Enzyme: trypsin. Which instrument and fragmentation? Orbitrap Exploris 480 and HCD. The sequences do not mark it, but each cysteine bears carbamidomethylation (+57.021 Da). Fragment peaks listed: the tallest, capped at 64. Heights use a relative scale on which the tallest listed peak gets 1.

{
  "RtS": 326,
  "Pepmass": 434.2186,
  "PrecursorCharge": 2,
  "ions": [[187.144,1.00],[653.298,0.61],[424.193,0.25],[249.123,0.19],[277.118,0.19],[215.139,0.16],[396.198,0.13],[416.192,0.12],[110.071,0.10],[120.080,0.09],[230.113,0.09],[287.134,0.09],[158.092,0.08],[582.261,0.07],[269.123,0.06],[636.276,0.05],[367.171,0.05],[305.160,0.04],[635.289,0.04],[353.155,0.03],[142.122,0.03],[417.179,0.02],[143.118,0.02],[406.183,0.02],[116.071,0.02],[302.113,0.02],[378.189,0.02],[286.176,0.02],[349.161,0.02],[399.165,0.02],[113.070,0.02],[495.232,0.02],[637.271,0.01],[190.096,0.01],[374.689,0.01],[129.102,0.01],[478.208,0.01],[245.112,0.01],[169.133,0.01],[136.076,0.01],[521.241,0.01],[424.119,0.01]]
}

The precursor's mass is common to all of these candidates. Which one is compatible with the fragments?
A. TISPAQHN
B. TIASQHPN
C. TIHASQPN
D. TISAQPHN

The answer is B.

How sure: 0.99
Fragment annotation: 110.071 imm(H), 187.144 a2, 215.139 b2, 230.113 y2, 269.123 internal ASQ-H2O, 286.176 b3, 287.134 internal ASQ, 349.161 y3-H2O, 353.155 internal SQH, 367.171 y3, 374.689 y7-H2O^2, 424.193 internal ASQH, 478.208 y4-NH3, 495.232 y4, 582.261 y5, 635.289 y6-H2O, 636.276 y6-NH3, 653.298 y6